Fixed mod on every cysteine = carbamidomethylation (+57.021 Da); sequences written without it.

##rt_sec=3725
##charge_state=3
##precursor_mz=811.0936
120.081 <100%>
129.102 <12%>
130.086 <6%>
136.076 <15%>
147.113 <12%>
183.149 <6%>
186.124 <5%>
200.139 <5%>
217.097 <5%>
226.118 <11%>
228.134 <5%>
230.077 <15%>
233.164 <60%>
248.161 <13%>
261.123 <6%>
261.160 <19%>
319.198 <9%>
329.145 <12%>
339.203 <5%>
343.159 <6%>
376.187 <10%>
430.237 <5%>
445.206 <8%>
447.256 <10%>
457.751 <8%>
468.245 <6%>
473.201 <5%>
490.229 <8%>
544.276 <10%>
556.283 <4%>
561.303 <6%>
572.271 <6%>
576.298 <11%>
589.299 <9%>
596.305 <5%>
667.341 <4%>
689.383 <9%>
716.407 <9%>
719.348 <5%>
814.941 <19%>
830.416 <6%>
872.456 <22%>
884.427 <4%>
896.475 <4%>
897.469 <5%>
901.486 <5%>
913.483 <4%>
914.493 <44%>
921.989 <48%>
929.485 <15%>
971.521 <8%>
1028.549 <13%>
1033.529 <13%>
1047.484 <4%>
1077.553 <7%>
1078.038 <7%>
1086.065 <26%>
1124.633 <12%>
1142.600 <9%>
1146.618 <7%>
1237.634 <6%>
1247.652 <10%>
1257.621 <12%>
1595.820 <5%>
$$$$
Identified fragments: y1 = 147.113 | y2 = 248.161 | y3 = 319.198 | y4 = 447.256 | y5 = 576.298 | y6 = 689.383 | y8 = 914.493 | y8++ = 457.751 | y10 = 1124.633 | y14++ = 814.941 | y15++ = 872.456 | y16++ = 921.989 | y17++ = 971.521 | y18++ = 1028.549 | y19++ = 1086.065 | y20++ = 1142.600 | b2 = 261.160 | b3 = 376.187 | b4 = 490.229 | b5 = 589.299 | y1-H2O = 129.102 | y1-NH3 = 130.086 | y8-NH3 = 897.469 | y16-NH3++ = 913.483 | y19-NH3++ = 1077.553 | b4-NH3 = 473.201 | b5-NH3 = 572.271 | a2 = 233.164 | a5 = 561.303 | int(PQ) = 226.118 | int(DN) = 230.077 | int(YP) = 261.123 | int(DNV) = 329.145 | int(LPQ) = 339.203 | int(LDN) = 343.159 | int(PQIE) = 468.245 | int(PQIEQ) = 596.305 | int(PQIEQA) = 667.341 | immonium F = 120.081 | immonium Y = 136.076
Proposed sequence: FLDNVVDANRYPLPQIEQATK
How sure: confident, 99%
Other contenders: -
Modifications: none | Molecular formula: C109H171N29O34 | Theoretical neutral mass: 2430.2543 Da | Precursor error: +1.9 ppm | Share of listed intensity explained: 79% | Backbone bonds with an ion: 15 of 20 | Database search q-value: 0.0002 | Neutral mass: 2430.259 Da | Order taken from the database: A8-Y11, P12-L13, P14-Q15

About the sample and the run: Enzymatic digestion was performed using trypsin. The fragmentation method was HCD, and the measurements were made on Orbitrap Exploris 480.